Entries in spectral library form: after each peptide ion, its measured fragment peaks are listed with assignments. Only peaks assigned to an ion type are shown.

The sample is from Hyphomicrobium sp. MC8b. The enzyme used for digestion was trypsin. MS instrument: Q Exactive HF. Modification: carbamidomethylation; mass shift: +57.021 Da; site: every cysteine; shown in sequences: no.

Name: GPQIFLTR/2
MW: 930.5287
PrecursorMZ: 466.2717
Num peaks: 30
70.066 79 immonium P
84.045 31 immonium Q-NH3
86.097 20 immonium L/I
101.071 100 immonium Q
120.081 30 immonium F
127.087 86 a2
137.072 2 b2-H2O
155.081 47 b2
158.092 10 y1-NH3
175.119 41 y1
187.144 2 internal LT-CO
197.128 9 internal LT-H2O
198.124 4 internal PQ-CO
214.155 2 internal QI-CO
215.139 3 internal LT
226.118 15 internal PQ
233.164 14 internal IF-CO
242.151 3 internal QI
259.140 23 y2-NH3
261.159 15 internal IF
265.130 7 b3-H2O
276.166 18 y2
283.139 16 b3
372.225 11 y3-NH3
380.229 3 y6-H2O^2
519.289 4 y4-NH3
536.318 69 y4
649.402 56 y5
760.431 16 y6-NH3
777.458 21 y6
Confidence: 99%

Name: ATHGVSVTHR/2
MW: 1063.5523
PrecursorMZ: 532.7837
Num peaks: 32
110.072 100 immonium H
112.087 2 immonium R-NH3
145.098 4 a2
158.092 4 y1-NH3
167.093 7 internal HG-CO
175.119 31 y1
195.088 25 internal HG
211.120 2 internal TH-CO
221.104 2 internal TH-H2O
239.116 9 internal TH
277.142 1 b6^2
292.141 5 b3-H2O
294.157 5 internal HGV
295.151 5 y2-NH3
310.149 7 b3
312.177 4 y2
367.172 8 b4
396.199 5 y3-NH3
413.225 6 y3
437.738 3 y8-H2O^2
446.740 20 y8^2
466.243 1 b5
497.270 1 y9^2
512.297 2 y4
581.305 5 y5-H2O
582.300 2 y5-NH3
599.327 27 y5
698.396 20 y6
737.404 5 y7-H2O
738.392 7 y7-NH3
755.417 75 y7
892.476 7 y8
Confidence: 99%

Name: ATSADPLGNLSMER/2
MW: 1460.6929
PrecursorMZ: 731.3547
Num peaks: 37
112.087 1 immonium R-NH3
131.081 6 internal SA-CO
141.066 1 internal SA-H2O
145.097 11 a2
155.081 8 b2-H2O
159.077 13 internal SA
171.077 4 internal TS-H2O
173.092 12 b2
175.119 13 y1
183.149 12 internal PL-CO
189.086 2 internal TS
211.144 5 internal PL
242.114 19 b3-H2O
256.092 1 internal SAD-H2O
260.125 2 b3
268.164 1 internal PLG
274.103 15 internal SAD
285.155 2 internal LGN
304.163 2 y2
313.150 9 b4-H2O
375.149 2 internal TSAD
382.209 5 internal PLGN
428.180 5 b5-H2O
435.198 2 y3
446.187 4 b5
508.762 7 y9^2
522.233 11 y4
635.316 7 y5
749.365 7 y6
789.358 2 y7-NH3
806.384 42 y7
919.465 14 y8
998.515 5 y9-H2O
999.489 5 y9-NH3
1016.520 100 y9
1131.547 9 y10
1289.604 2 y12
Confidence: 99%

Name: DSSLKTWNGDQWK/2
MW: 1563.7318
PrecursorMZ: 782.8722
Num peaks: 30
129.102 100 y1-H2O
130.086 12 y1-NH3
147.113 17 y1
159.091 30 immonium W
173.128 4 internal SL-CO
175.071 5 a2
185.056 10 b2-H2O
201.124 5 internal SL
203.066 4 b2
242.186 5 internal LK
244.092 11 internal DQ
272.087 38 b3-H2O
288.135 3 internal TW
290.097 14 b3
333.190 13 y2
385.170 8 b4-H2O
403.185 3 b4
443.240 8 y3-H2O
444.222 15 y3-NH3
461.250 8 y3
614.316 3 b6-H2O
632.326 5 b6
633.300 9 y5
747.336 13 y6
773.872 3 precursor-H2O^2
933.419 14 y7
1017.441 4 y8-NH3
1034.471 27 y8
1104.494 3 b10
1162.555 10 y9
Confidence: 99%